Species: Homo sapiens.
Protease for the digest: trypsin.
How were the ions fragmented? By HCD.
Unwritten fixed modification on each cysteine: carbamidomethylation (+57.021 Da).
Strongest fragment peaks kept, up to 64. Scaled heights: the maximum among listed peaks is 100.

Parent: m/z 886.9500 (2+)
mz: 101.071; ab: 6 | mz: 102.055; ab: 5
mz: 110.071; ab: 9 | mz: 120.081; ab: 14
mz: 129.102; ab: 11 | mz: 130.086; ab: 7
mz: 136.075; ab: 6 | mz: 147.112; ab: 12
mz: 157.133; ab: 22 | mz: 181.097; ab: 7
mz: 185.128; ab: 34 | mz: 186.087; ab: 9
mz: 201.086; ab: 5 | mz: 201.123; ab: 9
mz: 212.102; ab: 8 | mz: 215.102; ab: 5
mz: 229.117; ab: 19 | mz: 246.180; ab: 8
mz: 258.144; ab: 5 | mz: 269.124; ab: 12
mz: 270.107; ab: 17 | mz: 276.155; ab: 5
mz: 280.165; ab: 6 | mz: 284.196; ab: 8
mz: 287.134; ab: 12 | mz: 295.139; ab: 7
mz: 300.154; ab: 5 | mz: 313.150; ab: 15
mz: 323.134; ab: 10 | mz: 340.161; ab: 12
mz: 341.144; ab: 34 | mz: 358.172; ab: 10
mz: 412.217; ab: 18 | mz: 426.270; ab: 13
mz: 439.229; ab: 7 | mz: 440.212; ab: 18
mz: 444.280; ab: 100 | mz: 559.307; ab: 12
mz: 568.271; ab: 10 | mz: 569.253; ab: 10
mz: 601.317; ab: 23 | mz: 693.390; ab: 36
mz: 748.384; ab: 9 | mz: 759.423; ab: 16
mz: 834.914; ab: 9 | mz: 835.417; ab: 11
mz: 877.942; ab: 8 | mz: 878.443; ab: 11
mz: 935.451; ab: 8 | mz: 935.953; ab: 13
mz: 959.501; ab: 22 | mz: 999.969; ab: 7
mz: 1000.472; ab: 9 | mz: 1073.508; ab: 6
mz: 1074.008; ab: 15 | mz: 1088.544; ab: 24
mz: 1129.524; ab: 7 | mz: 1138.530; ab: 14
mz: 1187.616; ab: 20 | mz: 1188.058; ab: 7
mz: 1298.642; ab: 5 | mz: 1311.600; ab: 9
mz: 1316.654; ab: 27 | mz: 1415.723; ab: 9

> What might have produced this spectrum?
QGTAVEVEAESLDPTVK (very high)

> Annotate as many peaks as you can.
101.071 a1; 102.055 imm E; 129.102 y1-H2O; 130.086 y1-NH3; 147.112 y1; 186.087 b2; 201.086 EA internal; 201.123 SL internal; 229.117 VE internal; 246.180 y2; 269.124 b3-H2O; 270.107 b3-NH3; 287.134 b3; 300.154 AVE internal; 340.161 b4-H2O; 341.144 b4-NH3; 358.172 b4; 426.270 y4-H2O; 439.229 b5-H2O; 440.212 b5-NH3; 444.280 y4; 559.307 y5; 568.271 b6-H2O; 569.253 b6-NH3; 759.423 y7; 877.942 precursor-H2O 2+; 878.443 precursor-H2O 2+ 13C; 959.501 y9; 1088.544 y10; 1187.616 y11; 1298.642 y12-H2O; 1311.600 b13-H2O; 1316.654 y12; 1415.723 y13

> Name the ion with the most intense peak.
m/z 444.280 represents y4, namely the last 4 residues (PTVK), charge 1+.

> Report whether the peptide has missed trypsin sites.
No site was missed.